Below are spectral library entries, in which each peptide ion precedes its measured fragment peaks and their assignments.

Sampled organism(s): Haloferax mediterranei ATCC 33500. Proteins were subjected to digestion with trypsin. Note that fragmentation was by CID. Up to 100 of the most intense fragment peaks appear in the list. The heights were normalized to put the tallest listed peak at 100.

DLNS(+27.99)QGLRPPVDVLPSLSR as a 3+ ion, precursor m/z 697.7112
55.053 = 11
72.080 = 28 (imm(V))
86.097 = 100 (imm(L/I))
88.039 = 36 (a1)
101.070 = 16 (imm(Q))
112.085 = 10
114.101 = 11
120.080 = 10
130.061 = 10
138.084 = 10
140.068 = 20
159.090 = 14
184.070 = 17
187.071 = 14
197.128 = 11
201.125 = 68 (a2)
213.161 = 12
222.121 = 11
228.133 = 10
229.117 = 54 (b2)
230.116 = 10
232.139 = 27
244.090 = 26
250.466 = 13
261.155 = 10
280.159 = 13 (y5^2)
307.089 = 17
342.199 = 19
364.226 = 13
365.175 = 10
375.897 = 11
417.142 = 28
417.179 = 15
423.243 = 13
435.150 = 48
437.155 = 10
447.734 = 14
474.337 = 11
480.269 = 11
484.227 = 10
501.262 = 14
503.199 = 12
504.266 = 15
515.325 = 11
516.303 = 10
523.206 = 18
528.784 = 14
532.285 = 14
539.311 = 10
539.782 = 15
540.250 = 13
542.290 = 12 (y5-NH3)
548.232 = 21
553.776 = 11 (b10^2)
557.265 = 12
559.316 = 53 (y5)
587.313 = 21
604.330 = 13
616.402 = 12
618.193 = 13
622.985 = 13
631.346 = 10
636.754 = 11
638.691 = 10
642.240 = 13
643.661 = 11
655.356 = 11
655.936 = 12
659.892 = 13
668.391 = 11 (y12^2)
672.400 = 17 (y6)
677.043 = 15
677.644 = 20
682.380 = 12
685.966 = 10
688.343 = 14
693.831 = 11
694.855 = 10
702.356 = 13
753.442 = 31 (y14^2)
756.853 = 14
768.430 = 20
789.119 = 20
817.475 = 16 (y15^2)
831.980 = 13
846.443 = 85
874.985 = 16 (y16^2)
875.487 = 62
906.842 = 10
912.452 = 23 (b8)
915.810 = 14
928.366 = 11
932.002 = 31 (y17^2)
938.490 = 14
959.513 = 10
972.989 = 11
988.470 = 11
1003.542 = 15
1167.597 = 11
1203.613 = 11
Confidence: 0.90

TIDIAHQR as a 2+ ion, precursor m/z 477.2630
72.079 = 10
74.057 = 3
86.096 = 30 (imm(L/I))
87.055 = 9
97.075 = 4
101.069 = 12 (imm(Q))
110.070 = 11 (imm(H))
111.065 = 7
124.112 = 10
129.101 = 6
136.075 = 12
142.120 = 11
159.077 = 20
170.117 = 4
175.118 = 5 (y1)
182.034 = 9
187.143 = 100 (a2)
193.094 = 5
198.463 = 3
215.137 = 19 (b2)
216.618 = 7
218.146 = 4
229.110 = 6
238.127 = 4
246.153 = 5
273.137 = 3
289.919 = 7
296.089 = 5
304.162 = 3 (y5-NH3^2)
326.175 = 6 (b6^2)
330.162 = 4 (b3)
330.599 = 6
340.110 = 6
364.639 = 6
371.540 = 7
373.786 = 6
389.724 = 4
393.598 = 5
400.212 = 10
404.437 = 4
405.722 = 4
406.507 = 3
408.886 = 6
409.183 = 10
411.221 = 5
412.466 = 3
414.208 = 5
416.258 = 5
417.724 = 4 (y7-H2O^2)
418.139 = 10
424.236 = 9
434.208 = 5
440.234 = 12 (y3)
445.098 = 6
447.280 = 5
450.093 = 3
450.175 = 5
450.873 = 11
458.238 = 5
458.953 = 11
463.211 = 11
466.564 = 4
467.742 = 7
468.205 = 7
468.723 = 6
471.276 = 6
488.778 = 7
490.202 = 5
498.772 = 6
504.139 = 8
505.785 = 5
506.243 = 5
511.268 = 14 (y4)
514.889 = 5
519.722 = 11
526.737 = 4
537.319 = 3
540.248 = 5
547.909 = 5
555.311 = 7
562.716 = 6
571.281 = 4
587.336 = 5
590.206 = 5
601.878 = 6
608.821 = 4
616.198 = 3
619.237 = 7
624.352 = 10 (y5)
634.341 = 3
638.310 = 3
648.838 = 3
726.369 = 4
739.190 = 5
739.384 = 35 (y6)
739.680 = 4
740.550 = 4
770.533 = 5
783.335 = 9
796.184 = 6
Confidence: 0.98